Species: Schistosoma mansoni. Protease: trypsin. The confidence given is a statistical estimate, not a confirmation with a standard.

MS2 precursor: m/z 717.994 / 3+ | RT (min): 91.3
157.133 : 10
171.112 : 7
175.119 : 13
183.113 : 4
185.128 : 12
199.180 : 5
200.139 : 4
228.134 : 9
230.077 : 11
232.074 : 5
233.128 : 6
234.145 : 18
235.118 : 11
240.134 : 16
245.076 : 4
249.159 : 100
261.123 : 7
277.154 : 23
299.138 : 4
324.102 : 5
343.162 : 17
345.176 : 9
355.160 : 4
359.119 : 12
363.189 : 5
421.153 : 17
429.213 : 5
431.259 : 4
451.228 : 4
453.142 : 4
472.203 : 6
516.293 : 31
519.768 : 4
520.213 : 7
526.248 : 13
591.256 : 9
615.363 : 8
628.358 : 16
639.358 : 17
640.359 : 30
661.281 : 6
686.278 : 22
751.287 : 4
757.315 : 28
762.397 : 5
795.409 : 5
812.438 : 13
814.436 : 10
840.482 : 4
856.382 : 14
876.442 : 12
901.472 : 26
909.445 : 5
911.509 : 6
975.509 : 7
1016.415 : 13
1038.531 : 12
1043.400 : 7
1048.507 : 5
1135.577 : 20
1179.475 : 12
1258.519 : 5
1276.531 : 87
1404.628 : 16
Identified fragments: y2 +SK (234.15) | y3 +E (363.19) | y4 +Y (526.25) | y5 +C(+57.02) (686.28) | y6 +A (757.32) | y7 +V (856.38) | y8 +C(+57.02) (1016.42) | y9 +Y (1179.48) | y10 +P (1276.53) | y11 +K (1404.63) | b2 +YI (277.15) | b7 (876.44) | y3-H2O (345.18) | y10-H2O (1258.52) | a2 (249.16) | int VA (171.11) | int LN-CO (200.14) | int LN (228.13) | int ND (230.08) | int AC(+57.02) (232.07) | int PY-CO (233.13) | int DE (245.08) | int PY (261.12) | int YC(+57.02) (324.10) | int LND (343.16) | int NDE (359.12) | int PYC(+57.02) (421.15) | int C(+57.02)YE (453.14) | int LNDE (472.20) | int PYC(+57.02)VA (591.26) | int PYC(+57.02)VAC(+57.02) (751.29)
Sequence: YILNDEKPYC(+57.02)VAC(+57.02)YESK (very strong)
Mods: carbamidomethylation on C10 and carbamidomethylation on C13
Formula: C95H142N22O31S2
Share of listed intensity explained: 60%
Cleavages seen: 11 of 16
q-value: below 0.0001
Residues the ladder does not order: Y1-I2, L3-E6, S16-K17